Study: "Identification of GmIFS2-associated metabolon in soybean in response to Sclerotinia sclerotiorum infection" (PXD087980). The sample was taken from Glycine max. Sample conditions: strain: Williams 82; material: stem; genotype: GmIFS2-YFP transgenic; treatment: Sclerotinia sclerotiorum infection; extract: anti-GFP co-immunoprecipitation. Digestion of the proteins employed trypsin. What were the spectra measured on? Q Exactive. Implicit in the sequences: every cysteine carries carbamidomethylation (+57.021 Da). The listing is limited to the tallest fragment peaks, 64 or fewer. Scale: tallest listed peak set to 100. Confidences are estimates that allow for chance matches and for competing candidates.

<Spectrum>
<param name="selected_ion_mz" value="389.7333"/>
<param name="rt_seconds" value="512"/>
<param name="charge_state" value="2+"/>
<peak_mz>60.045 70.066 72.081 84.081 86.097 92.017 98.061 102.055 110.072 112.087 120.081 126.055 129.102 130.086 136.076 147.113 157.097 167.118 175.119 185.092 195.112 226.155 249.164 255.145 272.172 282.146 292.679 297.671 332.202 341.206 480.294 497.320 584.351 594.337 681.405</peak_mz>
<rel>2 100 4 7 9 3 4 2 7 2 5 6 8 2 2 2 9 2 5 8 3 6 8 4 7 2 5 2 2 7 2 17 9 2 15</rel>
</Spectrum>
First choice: PPSPKPR (prob. 95%)
Chemical formula: C35H59N11O9 | Monoisotopic mass: 777.4497 Da | Intensity explained: 79% | Bond coverage: 5 of 6 | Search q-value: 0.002 | Observed mass: 777.452 Da | Cleavage: one end was not made by the enzyme | Order taken from the database: P4-K5
Interpreted peaks:
- 60.045: immonium S
- 70.066: immonium P
- 84.081: immonium K-NH3
- 112.087: immonium R-NH3
- 157.097: int. PS-CO
- 167.118: a2
- 175.119: y1
- 185.092: int. PS
- 195.112: b2
- 226.155: int. PK
- 249.164: y4++
- 255.145: y2-NH3
- 272.172: y2
- 282.146: b3
- 292.679: y5++
- 332.202: y6-H2O++
- 341.206: y6++
- 480.294: y4-NH3
- 497.320: y4
- 584.351: y5
- 681.405: y6